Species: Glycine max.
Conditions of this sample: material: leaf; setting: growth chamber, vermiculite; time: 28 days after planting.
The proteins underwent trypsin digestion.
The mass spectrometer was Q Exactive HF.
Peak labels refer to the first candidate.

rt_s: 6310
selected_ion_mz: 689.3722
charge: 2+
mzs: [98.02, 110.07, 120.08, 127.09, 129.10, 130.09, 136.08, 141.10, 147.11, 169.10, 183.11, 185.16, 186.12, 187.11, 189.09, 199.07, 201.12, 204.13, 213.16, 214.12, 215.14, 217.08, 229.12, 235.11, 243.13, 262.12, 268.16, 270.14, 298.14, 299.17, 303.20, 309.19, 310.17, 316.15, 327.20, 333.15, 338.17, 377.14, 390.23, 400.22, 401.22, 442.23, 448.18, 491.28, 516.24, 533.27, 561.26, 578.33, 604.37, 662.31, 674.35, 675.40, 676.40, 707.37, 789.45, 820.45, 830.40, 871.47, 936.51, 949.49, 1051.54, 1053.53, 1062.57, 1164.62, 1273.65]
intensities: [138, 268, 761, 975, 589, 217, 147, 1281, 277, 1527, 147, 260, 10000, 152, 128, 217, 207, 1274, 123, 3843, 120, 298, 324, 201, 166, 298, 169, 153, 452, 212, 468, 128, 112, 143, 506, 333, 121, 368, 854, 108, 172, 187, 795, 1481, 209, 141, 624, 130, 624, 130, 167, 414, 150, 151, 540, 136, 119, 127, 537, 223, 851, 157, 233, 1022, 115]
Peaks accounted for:
| m/z | ion |
|---|---|
| 147.11 | y1+ +K |
| 204.13 | y2+ +G |
| 303.20 | y3+ +V |
| 390.23 | y4+ +S |
| 491.28 | y5+ +T |
| 604.37 | y6+ +I |
| 675.40 | y7+ +A |
| 789.45 | y8+ +N |
| 936.51 | y9+ +F |
| 1051.54 | y10+ +D |
| 1164.62 | y11+ +L |
| 214.12 | b2+ +NV |
| 327.20 | b3+ +L |
| 442.23 | b4+ +D |
| 129.10 | y1-H2O+ |
| 130.09 | y1-NH3+ |
| 187.11 | y2-NH3+ |
| 309.19 | b3-H2O+ |
| 310.17 | b3-NH3+ |
| 186.12 | a2+ |
| 185.16 | internal VL-CO |
| 189.09 | internal TS |
| 201.12 | internal LD-CO |
| 213.16 | internal VL |
| 215.14 | internal IT |
| 229.12 | internal LD |
| 262.12 | internal FN |
| 299.17 | internal NAI |
| 333.15 | internal FNA |
| 377.14 | internal DFN |
| 400.22 | internal NAIT |
| 448.18 | internal DFNA |
| 120.08 | imm(F) |
First choice: NVLDFNAITSVGK - secure, 99%
Mods: none | Formula: C61H100N16O20 | Monoisotopic mass: 1376.7300 Da | Mass error: -0.1 ppm | Bond coverage: 11 of 12 | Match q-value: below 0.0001 | Protein match: Lipoxygenase (VLXC, A0A0R0IYE6) | Protein positions: 23-35 | Observed mass: 1376.730 Da | Stretches of unproven order: N1-V2